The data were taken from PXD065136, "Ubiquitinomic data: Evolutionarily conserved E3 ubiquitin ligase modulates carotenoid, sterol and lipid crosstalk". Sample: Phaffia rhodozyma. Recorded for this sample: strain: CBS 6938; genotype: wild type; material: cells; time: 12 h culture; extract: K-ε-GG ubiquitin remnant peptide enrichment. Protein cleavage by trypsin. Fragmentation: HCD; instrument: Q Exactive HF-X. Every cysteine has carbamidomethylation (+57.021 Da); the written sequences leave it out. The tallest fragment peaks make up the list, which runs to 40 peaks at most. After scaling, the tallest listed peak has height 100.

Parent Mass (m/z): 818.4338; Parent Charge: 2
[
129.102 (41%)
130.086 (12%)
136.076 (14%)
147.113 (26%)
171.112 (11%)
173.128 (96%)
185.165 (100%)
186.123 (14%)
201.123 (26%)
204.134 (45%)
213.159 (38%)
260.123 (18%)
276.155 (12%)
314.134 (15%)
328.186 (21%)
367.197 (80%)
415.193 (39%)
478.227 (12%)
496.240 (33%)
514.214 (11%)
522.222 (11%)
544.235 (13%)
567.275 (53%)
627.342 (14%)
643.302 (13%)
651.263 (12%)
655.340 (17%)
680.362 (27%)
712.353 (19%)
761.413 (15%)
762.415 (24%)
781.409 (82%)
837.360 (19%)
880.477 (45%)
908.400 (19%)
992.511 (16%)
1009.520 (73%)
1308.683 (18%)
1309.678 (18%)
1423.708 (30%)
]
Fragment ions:
147.11 y1 +K
204.13 y2 +G
367.20 y3 +Y
496.24 y4 +E
567.28 y5 +A
680.36 y6 +L
781.41 y7 +T
880.48 y8 +V
1009.52 y9 +E
1308.68 y11 +GK(gg)
1423.71 y12 +D
712.35 y12^2
213.16 b2 +LV
328.19 b3 +D
627.34 b5 +GK(gg)
129.10 y1-H2O
130.09 y1-NH3
186.12 y2-H2O
478.23 y4-H2O
185.17 a2
415.19 int DGK(gg)
544.24 int DGK(gg)E
136.08 immonium Y
1309.68 y11+i
Suggested sequence: LVDGK(gg)EVTLAEYGK [very strong, 99%]
Modifications: a diglycine remnant of ubiquitin on K5
Chemical formula: C72H118N18O25
Calculated mass: 1634.8516 Da
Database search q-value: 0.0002
Protein match: cAMP-dependent protein kinase regulatory subunit (A0A0F7STA5)
Taxon: Phaffia rhodozyma
Precursor neutral mass: 1634.853 Da
Stretches of unproven order: L1-V2, G4-K5
Likely co-fragmented peptide: TVPTDAELSASKEDKDEETSASAASVEMDEK [z=4] - b2 201.12, y2 276.16, y4 522.22, y5 651.26, y7 837.36, y8 908.40